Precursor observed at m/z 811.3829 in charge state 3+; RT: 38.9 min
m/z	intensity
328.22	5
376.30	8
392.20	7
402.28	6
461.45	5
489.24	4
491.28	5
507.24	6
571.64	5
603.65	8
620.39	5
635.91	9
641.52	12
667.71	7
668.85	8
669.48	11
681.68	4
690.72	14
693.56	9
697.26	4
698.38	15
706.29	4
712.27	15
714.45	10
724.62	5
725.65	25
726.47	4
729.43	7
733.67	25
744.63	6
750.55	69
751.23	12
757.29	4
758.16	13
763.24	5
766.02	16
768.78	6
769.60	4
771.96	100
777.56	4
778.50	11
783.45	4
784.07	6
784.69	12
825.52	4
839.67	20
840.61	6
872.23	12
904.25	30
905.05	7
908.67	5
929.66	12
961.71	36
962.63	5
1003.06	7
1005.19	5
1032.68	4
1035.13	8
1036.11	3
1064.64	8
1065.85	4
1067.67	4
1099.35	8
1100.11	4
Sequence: (+304.21)-ALK(+304.21)M(+15.99)HEDEVEDM(+15.99)EDT
Certainty: 0.99
Modifications: an iTRAQ 8-plex tag on the N-terminus, an iTRAQ 8-plex tag on K3, oxidation on M4 and oxidation on M12 | Formula: C86[13C]14H162N24[15N]2O39S2 | Precursor mass error: -3.1 ppm | Matched intensity: 41% | Cleavages seen: 10 of 14 | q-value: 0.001 | Precursor neutral mass: 2431.127 Da | Stretches of unproven order: K3-H5, E6-D7, E8-V9
Fragment assignments: 771.96 -> b14(3+), 961.71 -> b11(2+), 904.25 -> b10(2+), 733.67 -> b13(3+), 725.65 -> b7(2+), 839.67 -> b9(2+), 690.72 -> b12(3+), 641.52 -> b11(3+), 1035.13 -> b12(2+), 603.65 -> b5(2+), 376.30 -> b1, 489.24 -> b2

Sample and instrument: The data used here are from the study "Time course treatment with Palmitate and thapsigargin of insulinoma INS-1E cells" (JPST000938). The sample was prepared from Rattus rattus. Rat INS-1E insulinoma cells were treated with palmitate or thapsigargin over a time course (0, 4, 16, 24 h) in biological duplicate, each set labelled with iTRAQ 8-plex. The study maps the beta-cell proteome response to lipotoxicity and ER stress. Sample conditions: material: INS-1E insulinoma cells; strain: INS-1E. The protein sample was treated with trypsin for digestion. Fragmentation was carried out by CID, with LTQ Orbitrap Velos as the instrument. Fragments were measured at unit resolution, so match them within 0.5 m/z.